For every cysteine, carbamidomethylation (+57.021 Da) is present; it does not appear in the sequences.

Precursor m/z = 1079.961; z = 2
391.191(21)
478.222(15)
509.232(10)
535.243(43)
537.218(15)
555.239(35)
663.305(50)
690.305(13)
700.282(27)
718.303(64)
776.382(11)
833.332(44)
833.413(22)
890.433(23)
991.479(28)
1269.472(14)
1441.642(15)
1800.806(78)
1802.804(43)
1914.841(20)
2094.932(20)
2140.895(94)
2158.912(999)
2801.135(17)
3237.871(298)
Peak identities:
  391.191 y3
  478.222 y4
  535.243 y5
  663.305 y6
  776.382 y7
  833.413 y8
  890.433 y9
  991.479 y10
  1441.642 y14
  1800.806 y17
  1914.841 y18
  555.239 b5
  718.303 b6
  833.332 b7
  1269.472 b11
  700.282 b6-H2O
  690.305 a6
  2158.912 prec
ID: EDNPVYDTSM[Oxidation]TGGLQGSESR
Assignment confidence: 0.99
Theoretical neutral mass: 2157.9121 Da
Matched intensity: 75%
Cleavages seen: 13 of 19
Observed mass: 2157.907 Da

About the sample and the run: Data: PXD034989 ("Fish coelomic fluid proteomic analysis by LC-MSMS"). The digest was prepared with trypsin. Acquisition instrument: timsTOF Pro.